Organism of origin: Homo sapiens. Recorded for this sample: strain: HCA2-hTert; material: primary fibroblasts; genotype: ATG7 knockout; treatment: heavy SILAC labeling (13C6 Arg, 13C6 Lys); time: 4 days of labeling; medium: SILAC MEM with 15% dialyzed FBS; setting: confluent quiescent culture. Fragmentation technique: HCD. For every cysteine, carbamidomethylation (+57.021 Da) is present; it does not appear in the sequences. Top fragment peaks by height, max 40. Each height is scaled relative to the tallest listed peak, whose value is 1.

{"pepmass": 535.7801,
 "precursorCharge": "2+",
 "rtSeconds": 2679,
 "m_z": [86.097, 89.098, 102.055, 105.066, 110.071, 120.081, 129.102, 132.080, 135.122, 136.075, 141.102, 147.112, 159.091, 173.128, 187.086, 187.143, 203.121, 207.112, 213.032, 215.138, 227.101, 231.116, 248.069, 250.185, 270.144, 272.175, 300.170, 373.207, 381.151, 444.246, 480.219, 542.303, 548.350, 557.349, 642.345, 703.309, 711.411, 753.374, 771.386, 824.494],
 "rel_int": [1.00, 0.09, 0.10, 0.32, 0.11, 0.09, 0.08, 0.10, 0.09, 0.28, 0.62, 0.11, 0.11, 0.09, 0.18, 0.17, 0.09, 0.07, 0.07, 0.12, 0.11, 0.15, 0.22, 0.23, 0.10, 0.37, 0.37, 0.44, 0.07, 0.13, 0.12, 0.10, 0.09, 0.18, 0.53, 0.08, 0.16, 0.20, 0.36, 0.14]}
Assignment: LWEPTAPEK [very strong, 99%]
Mods: none; Bond coverage: 5 of 8; Protein: Testis-expressed protein 264 (TEX264, Q9Y6I9); Protein's organism: Homo sapiens; Precursor neutral mass: 1069.546 Da
Fragment matches: 86.097 (Imm-L/I); 642.345 (y6); 373.207 (y3); 300.170 (b2); 272.175 (a2); 771.386 (y7); 753.374 (y7-H2O); 444.246 (y4); 147.112 (y1); 227.101 (internal EP); 159.091 (Imm-W); 102.055 (Imm-E); 270.144 (internal PTA); 129.102 (y1-H2O)